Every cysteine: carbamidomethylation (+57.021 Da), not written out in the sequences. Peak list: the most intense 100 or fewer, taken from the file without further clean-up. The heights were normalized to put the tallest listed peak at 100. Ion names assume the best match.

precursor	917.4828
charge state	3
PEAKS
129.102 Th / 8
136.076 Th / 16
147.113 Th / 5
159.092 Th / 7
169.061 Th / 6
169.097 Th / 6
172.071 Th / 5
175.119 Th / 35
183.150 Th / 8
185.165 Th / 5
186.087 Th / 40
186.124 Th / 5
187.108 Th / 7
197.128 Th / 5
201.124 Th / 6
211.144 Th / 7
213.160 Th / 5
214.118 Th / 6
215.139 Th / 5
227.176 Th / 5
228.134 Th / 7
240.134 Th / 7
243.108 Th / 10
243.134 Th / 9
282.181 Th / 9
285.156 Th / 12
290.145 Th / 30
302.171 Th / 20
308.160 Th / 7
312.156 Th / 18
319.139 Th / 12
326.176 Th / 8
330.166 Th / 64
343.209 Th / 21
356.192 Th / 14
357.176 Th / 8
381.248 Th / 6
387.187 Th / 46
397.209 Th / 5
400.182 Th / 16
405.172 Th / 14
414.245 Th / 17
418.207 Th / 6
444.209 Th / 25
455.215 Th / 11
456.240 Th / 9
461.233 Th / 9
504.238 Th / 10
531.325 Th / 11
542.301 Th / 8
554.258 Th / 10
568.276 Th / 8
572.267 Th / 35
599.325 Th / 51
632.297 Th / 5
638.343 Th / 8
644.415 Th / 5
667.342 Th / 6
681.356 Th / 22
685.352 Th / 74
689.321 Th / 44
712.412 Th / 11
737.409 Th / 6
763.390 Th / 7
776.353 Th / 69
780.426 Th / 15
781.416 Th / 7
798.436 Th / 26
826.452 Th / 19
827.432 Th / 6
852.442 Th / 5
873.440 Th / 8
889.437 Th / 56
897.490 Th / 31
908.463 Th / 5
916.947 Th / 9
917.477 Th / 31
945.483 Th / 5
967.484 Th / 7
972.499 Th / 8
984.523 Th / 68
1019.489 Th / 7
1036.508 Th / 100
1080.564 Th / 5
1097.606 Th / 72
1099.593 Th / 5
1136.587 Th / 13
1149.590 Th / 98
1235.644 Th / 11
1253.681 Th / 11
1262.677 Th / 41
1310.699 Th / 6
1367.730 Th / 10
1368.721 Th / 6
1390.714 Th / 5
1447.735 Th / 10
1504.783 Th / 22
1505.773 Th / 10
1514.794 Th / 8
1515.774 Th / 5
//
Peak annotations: b2-NH3 169.061, y1 175.119, b2 186.087, internal APA 240.134, internal PAL 282.181, b3 285.156, internal VDP 312.156, y3 343.209, internal ANLG 356.192, internal VQE 357.176, internal PALV 381.248, internal DPAL 397.209, b4 400.182, y4 414.245, y5 542.301, b6 568.276, y6 599.325, b7 681.356, y7 712.412, b8-NH3 763.390, b8 780.426, y8 826.452, y9 897.490, y10 984.523, y11 1097.606, b11 1136.587
Ranked matches:
1) ANVDPALVQEVVFGN(deam)VLSANLGQAPAR (0.30)
2) ANVDPALVQ(deam)EVVFGNVLSANLGQAPAR (0.05)

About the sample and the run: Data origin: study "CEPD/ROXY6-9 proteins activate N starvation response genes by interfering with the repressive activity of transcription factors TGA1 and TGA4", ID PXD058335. Sampled organism(s): Arabidopsis thaliana. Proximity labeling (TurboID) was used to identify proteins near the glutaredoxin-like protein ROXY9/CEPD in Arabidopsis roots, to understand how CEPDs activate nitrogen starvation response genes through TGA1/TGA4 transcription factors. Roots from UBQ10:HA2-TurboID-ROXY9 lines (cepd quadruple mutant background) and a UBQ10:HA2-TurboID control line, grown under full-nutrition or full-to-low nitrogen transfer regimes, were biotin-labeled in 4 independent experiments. The protease here was trypsin. Acquisition instrument: Q Exactive HF. Fragment m/z values are singly charged equivalents where a charge could be assigned, and as recorded otherwise.